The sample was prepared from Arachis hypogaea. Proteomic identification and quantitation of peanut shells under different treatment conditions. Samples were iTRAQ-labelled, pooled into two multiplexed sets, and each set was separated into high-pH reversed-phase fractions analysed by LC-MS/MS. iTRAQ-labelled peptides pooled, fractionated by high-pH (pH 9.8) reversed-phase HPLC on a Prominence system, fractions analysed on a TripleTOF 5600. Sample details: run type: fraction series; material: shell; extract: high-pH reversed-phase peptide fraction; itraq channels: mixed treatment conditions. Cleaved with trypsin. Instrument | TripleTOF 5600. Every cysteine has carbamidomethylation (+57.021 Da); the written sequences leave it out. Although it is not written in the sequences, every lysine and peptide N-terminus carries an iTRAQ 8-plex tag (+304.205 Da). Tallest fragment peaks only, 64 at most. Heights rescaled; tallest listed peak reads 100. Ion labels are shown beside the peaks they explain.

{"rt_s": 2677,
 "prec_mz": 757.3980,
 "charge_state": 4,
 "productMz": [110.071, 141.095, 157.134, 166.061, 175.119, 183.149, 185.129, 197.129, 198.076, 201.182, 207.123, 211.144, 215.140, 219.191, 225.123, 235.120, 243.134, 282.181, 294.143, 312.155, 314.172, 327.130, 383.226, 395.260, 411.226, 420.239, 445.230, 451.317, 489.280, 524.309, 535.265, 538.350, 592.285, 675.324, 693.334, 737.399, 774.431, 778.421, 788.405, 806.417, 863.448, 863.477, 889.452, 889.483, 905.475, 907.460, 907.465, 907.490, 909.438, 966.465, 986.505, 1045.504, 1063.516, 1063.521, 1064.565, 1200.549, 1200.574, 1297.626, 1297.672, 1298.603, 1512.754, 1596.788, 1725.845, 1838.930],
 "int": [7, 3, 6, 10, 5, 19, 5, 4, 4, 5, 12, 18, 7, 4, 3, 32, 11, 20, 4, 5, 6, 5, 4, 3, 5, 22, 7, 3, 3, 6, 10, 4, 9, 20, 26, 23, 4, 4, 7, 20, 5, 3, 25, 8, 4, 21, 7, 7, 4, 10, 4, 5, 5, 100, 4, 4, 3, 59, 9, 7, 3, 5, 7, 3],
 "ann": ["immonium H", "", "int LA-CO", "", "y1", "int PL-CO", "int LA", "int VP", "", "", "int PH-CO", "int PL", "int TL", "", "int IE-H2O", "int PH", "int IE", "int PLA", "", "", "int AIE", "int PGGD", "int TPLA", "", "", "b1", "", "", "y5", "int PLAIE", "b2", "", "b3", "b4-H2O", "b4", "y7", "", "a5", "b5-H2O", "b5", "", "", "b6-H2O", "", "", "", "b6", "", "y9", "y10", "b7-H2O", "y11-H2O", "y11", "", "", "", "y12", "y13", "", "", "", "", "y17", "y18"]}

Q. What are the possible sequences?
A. N[+0.9840]DGTLTPLAIELSVPHPGGDTFGAVSR
Conf.: 0.99

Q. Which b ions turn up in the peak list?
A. b1, b2, b3, b4, b5 and b6.